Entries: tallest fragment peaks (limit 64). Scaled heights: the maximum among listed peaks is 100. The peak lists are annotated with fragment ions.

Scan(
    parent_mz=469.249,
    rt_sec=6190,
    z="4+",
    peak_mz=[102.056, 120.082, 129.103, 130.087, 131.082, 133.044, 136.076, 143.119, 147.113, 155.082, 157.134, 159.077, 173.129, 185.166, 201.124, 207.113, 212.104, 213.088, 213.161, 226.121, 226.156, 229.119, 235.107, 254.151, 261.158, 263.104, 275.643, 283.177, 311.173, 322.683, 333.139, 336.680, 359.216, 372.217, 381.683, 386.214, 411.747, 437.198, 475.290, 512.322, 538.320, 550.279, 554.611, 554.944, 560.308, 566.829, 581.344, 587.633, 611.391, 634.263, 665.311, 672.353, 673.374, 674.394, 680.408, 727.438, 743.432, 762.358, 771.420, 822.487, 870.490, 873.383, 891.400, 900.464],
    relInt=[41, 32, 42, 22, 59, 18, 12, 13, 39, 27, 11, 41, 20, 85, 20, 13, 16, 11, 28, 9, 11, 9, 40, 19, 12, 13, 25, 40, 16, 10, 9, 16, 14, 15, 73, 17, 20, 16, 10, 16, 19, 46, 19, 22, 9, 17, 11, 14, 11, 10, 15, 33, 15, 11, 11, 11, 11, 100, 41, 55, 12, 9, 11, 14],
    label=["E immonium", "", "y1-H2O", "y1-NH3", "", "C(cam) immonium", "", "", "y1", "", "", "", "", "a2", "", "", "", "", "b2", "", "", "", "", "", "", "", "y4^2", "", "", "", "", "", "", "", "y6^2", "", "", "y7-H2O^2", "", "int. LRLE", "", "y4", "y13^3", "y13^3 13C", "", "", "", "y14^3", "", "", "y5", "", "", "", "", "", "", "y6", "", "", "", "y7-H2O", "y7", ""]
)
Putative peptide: IVLRLEC[Carbamidomethyl]VEPN[Deamidated]C[Carbamidomethyl]RSK
Chance of being right: 0.99
Elemental formula: C78H136N24O25S2; Intensity explained: 43%; Bonds covered: 7 of 14; Precursor neutral mass: 1872.967 Da; Stretches of unproven order: L3-V8, C12-S14

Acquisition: In terms of species, the sample is from Homo sapiens. Experimental condition: material: colorectal tissue, microdissected cells (FFPE); clinical group: cancer. Cleavage enzyme: trypsin. The fragments were produced by HCD.